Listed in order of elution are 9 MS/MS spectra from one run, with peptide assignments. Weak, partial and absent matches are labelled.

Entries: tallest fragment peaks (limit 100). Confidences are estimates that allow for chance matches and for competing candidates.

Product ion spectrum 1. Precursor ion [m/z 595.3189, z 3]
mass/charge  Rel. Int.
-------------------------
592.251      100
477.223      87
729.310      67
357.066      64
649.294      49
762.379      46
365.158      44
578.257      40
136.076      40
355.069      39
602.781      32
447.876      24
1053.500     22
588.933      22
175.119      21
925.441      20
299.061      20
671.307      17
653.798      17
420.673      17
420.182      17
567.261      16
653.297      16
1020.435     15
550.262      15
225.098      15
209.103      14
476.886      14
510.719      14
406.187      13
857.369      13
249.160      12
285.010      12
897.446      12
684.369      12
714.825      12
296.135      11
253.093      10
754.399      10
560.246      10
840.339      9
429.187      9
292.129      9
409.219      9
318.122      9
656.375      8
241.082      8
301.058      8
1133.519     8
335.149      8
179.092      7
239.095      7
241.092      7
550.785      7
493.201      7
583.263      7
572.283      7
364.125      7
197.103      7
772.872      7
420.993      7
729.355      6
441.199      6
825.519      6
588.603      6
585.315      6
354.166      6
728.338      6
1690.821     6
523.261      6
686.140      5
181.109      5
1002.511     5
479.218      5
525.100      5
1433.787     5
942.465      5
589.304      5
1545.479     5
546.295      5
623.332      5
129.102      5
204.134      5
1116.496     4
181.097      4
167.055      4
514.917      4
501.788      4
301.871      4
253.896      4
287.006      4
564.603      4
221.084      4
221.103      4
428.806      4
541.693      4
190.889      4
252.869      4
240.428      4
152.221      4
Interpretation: no reliable match

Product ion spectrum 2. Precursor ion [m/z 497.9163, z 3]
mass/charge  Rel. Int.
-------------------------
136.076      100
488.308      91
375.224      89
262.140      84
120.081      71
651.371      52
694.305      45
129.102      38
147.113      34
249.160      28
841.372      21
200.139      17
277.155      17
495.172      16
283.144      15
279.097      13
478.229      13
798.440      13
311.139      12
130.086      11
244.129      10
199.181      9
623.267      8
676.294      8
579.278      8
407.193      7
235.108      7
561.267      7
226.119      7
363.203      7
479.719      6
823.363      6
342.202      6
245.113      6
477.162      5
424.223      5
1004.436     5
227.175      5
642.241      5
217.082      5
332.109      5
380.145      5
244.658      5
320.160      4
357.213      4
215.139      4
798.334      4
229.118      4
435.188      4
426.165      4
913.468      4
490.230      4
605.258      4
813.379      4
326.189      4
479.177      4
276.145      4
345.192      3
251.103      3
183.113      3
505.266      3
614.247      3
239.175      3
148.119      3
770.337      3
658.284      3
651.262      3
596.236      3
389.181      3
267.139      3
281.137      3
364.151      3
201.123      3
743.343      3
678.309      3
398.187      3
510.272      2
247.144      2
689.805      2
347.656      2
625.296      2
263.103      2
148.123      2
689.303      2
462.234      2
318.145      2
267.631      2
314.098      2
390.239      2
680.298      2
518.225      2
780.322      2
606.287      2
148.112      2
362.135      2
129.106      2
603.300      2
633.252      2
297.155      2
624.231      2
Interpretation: no reliable match

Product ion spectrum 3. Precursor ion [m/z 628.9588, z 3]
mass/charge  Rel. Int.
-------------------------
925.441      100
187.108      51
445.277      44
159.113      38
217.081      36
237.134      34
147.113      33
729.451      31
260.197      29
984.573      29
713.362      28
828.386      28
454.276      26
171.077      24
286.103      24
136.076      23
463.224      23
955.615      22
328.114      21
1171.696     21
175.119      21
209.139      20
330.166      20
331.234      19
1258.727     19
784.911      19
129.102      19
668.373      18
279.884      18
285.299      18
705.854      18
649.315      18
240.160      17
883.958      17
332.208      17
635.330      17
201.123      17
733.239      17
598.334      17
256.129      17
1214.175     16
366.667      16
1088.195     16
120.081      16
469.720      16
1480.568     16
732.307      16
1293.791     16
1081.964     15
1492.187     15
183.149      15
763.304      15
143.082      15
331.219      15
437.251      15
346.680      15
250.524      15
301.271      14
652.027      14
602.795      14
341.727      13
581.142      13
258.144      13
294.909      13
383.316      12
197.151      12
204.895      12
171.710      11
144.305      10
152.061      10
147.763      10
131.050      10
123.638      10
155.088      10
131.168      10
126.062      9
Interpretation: unknown

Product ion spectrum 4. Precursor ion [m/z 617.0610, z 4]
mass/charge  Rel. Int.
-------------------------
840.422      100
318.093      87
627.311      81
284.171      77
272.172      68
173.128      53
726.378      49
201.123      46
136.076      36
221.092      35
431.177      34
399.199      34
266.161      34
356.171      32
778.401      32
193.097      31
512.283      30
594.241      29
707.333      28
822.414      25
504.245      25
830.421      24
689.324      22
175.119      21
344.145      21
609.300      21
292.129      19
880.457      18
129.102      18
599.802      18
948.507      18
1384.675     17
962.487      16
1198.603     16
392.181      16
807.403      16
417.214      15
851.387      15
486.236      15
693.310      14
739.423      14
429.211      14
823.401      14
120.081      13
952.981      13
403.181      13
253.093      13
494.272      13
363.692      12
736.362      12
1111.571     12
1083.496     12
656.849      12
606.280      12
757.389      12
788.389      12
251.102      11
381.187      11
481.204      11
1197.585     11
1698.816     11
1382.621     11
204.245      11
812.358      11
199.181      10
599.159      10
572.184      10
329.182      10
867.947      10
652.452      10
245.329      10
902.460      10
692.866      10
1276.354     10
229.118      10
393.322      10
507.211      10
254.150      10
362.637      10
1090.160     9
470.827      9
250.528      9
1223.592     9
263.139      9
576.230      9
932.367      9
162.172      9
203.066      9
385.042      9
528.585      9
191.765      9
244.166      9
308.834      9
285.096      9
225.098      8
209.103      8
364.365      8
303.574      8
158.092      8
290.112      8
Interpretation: ISDDLYVFKDASGTINVDIDHK (confidence 95%)
Matched peaks: 840.422 is y7+; 318.093 is int. SDD; 627.311 is y5+; 284.171 is y2+; 173.128 is a2+; 726.378 is y6+; 201.123 is b2+; 136.076 is imm. Y; 431.177 is b4+; 399.199 is y3+; 266.161 is y2-H2O+; 512.283 is y4+; 822.414 is y7-H2O+; 830.421 is y15++; 344.145 is int. DDL; 609.300 is y5-H2O+; 129.102 is y1-H2O+; 599.802 is y11++; 1384.675 is y13+; 1198.603 is y11+; 392.181 is int. DLY; 823.401 is y7-NH3+; 120.081 is imm. F; 952.981 is y17-NH3++; 403.181 is a4+; 253.093 is int. DH; 494.272 is y4-H2O+; 363.692 is y6++; 1111.571 is y10+; 788.389 is b7-H2O+; 381.187 is y3-H2O+; 481.204 is int. DIDH; 329.182 is int. TIN; 229.118 is int. DL; 507.211 is int. DDLY; 263.139 is int. YV; 203.066 is int. SD; 225.098 is int. DH-CO

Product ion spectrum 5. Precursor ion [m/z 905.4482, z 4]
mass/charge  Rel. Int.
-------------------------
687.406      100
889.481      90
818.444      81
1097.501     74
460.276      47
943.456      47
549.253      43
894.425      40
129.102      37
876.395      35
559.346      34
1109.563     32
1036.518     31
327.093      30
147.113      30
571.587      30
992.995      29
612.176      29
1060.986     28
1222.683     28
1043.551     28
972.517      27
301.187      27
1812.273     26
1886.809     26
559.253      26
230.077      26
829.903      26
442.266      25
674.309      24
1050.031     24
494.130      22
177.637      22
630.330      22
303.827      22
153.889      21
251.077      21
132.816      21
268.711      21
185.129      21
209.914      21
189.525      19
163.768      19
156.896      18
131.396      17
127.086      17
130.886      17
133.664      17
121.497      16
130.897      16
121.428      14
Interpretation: DKM(+15.99)DAWLSGPNANKIEVVIANNDAM(+15.99)AMGAVEALK (confidence 90%)
Matched peaks: 687.406 is y7+; 889.481 is y9+; 818.444 is y8+; 460.276 is y4+; 943.456 is b17++; 129.102 is y1-H2O+; 876.395 is b7+; 559.346 is y5+; 1036.518 is y10+; 147.113 is y1+; 992.995 is b18++; 1043.551 is y11-CH4SO+; 972.517 is y10-CH4SO+; 559.253 is b10++; 442.266 is y4-H2O+

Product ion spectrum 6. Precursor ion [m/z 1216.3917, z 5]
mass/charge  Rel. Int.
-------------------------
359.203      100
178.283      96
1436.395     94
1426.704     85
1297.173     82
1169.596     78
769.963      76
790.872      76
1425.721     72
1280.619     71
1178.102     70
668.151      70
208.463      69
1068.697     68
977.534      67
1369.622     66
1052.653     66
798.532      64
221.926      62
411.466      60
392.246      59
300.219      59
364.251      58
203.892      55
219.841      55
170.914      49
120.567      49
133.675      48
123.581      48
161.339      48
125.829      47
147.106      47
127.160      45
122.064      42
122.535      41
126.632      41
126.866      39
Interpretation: unknown

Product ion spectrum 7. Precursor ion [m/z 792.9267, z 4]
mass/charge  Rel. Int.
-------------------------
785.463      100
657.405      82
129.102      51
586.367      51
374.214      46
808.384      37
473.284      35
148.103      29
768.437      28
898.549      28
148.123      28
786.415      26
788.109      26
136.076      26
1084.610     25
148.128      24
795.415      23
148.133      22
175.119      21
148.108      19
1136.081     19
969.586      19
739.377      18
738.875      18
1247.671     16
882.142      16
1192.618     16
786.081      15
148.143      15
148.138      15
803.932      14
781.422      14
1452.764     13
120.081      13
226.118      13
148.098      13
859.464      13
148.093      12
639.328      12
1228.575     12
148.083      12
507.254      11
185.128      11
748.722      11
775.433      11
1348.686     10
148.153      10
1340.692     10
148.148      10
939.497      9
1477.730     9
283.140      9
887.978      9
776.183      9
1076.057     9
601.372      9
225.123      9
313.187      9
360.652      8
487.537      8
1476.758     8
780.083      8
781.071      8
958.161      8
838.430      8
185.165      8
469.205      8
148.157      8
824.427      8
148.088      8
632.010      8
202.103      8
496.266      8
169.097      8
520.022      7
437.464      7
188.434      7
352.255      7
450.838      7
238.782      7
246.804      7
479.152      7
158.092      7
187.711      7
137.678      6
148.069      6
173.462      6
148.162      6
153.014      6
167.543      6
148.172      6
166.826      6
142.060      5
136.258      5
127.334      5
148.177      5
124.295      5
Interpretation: (-17.03)-QLGDKPADVRDVAQLKGFYDAIQALVAQR (confidence 99%)
Matched peaks: 785.463 is y7+; 657.405 is y6+; 586.367 is y5+; 374.214 is y3+; 808.384 is b8+; 473.284 is y4+; 768.437 is y7-NH3+; 898.549 is y8+; 786.415 is b15-H2O++; 136.076 is imm. Y; 1084.610 is y10+; 795.415 is b15++; 175.119 is y1+; 1136.081 is b21++; 969.586 is y9+; 739.377 is b14++ isotope; 738.875 is b14++; 1247.671 is y11+; 882.142 is y24+++; 1192.618 is b22++; 781.422 is y14-H2O++; 120.081 is imm. F; 859.464 is b16++; 639.328 is b12++; 507.254 is b5-H2O+; 185.128 is int. AI; 1348.686 is b13+; 887.978 is b17++; 225.123 is b2+; 313.187 is int. AQL; 1476.758 is b14+; 169.097 is int. PA; 158.092 is y1-NH3+

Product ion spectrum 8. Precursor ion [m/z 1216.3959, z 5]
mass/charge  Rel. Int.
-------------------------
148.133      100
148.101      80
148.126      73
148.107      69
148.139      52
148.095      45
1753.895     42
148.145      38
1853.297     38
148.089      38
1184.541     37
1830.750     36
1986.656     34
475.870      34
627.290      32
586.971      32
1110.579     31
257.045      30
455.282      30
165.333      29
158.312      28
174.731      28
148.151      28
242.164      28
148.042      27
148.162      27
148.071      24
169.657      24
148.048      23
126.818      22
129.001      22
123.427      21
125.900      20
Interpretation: not identified

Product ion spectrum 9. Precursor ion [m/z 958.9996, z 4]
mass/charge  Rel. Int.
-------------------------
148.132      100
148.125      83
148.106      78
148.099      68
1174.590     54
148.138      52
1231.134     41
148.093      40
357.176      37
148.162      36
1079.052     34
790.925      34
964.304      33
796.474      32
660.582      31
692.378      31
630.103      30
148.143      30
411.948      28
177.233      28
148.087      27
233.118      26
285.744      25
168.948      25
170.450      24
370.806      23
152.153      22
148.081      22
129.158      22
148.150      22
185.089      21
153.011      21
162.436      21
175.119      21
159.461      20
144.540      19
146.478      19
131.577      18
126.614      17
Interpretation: no reliable match

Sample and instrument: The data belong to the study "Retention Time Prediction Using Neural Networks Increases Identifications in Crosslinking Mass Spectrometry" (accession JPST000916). Taxon: Escherichia coli. Sample details: material: Fanconi anaemia monoubiquitin ligase complex; extract: SCX fractionation; fraction: SCX 16. For digestion, trypsin was used. MS used: Q Exactive.